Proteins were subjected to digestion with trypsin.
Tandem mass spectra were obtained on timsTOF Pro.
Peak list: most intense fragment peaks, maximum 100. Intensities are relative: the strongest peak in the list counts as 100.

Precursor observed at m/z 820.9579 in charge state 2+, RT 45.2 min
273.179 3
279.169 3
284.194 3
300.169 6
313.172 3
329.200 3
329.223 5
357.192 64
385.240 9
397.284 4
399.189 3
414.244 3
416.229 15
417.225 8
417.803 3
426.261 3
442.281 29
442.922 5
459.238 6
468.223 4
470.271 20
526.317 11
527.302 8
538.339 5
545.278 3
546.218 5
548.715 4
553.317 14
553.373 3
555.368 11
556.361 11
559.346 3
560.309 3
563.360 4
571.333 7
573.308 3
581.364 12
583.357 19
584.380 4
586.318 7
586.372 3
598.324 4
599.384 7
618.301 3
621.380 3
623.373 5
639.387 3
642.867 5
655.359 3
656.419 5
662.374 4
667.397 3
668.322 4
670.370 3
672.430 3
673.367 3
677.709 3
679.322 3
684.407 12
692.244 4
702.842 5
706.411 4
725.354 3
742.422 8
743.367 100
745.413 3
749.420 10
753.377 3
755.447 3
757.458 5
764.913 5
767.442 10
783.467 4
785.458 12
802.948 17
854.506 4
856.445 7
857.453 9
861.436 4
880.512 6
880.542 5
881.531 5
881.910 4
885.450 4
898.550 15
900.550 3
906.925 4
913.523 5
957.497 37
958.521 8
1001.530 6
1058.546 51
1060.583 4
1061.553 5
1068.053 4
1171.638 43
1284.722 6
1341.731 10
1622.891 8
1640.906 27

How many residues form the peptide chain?
The peptide has 15 residues.

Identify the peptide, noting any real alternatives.
LWGLLTTLPTEPGSR [very high, 99%]

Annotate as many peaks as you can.
int GLL 284.194 | b2+ 300.169 | a3+ 329.200 | b3+ 357.192 | y4+ 416.229 | a4+ 442.281 | b4+ 470.271 | y5+ 545.278 | a5+ 555.368 | b5+ 583.357 | y11++ 586.318 | y12++ 642.867 | y13-H2O++ 662.374 | b6+ 684.407 | y7-H2O+ 725.354 | y7+ 743.367 | a7+ 757.458 | b7-H2O+ 767.442 | b7+ 785.458 | y8+ 856.445 | b8-H2O+ 880.542 | b8+ 898.550 | y9+ 957.497 | y10+ 1058.546 | y11+ 1171.638 | y12+ 1284.722 | y13+ 1341.731 | p+ 1640.906

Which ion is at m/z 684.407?
What appears at m/z 684.407 is b6+, namely the first 6 residues (LWGLLT), charge 1+.